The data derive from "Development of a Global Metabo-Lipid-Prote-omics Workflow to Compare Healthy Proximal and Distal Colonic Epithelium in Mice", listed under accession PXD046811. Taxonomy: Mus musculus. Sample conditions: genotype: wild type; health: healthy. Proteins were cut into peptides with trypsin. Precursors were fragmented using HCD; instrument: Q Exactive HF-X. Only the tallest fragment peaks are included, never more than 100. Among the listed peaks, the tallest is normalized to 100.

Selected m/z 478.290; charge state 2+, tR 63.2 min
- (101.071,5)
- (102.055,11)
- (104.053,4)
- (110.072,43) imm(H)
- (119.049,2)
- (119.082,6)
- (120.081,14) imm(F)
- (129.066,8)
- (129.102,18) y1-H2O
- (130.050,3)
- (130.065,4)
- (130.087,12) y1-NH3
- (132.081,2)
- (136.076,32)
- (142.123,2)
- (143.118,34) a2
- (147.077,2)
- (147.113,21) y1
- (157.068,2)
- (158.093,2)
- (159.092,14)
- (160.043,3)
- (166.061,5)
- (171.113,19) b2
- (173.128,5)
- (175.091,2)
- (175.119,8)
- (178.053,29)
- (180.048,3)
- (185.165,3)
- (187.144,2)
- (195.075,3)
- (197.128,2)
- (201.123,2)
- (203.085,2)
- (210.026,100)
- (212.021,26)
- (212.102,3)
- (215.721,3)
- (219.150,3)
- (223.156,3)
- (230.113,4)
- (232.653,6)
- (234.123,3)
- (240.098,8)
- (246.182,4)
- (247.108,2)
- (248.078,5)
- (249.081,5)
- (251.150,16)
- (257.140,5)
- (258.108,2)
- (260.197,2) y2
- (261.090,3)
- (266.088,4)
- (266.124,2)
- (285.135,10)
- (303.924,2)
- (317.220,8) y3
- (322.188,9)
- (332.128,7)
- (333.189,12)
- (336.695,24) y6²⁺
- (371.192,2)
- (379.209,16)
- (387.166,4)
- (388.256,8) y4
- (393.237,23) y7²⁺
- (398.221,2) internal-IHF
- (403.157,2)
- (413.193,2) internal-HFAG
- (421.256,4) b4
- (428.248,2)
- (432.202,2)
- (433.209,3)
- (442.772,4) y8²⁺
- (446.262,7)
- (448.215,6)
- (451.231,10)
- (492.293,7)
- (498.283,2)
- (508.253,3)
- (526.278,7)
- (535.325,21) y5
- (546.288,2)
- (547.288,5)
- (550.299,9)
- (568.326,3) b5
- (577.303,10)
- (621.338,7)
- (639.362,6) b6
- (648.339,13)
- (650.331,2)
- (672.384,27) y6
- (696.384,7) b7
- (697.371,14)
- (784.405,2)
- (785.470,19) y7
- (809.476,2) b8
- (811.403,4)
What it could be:
  AVIHFAGLK | 0.99
Intensity explained: 37%
From protein: UDP-glucose 4-epimerase (Gale, Q8R059)
Order taken from the database: none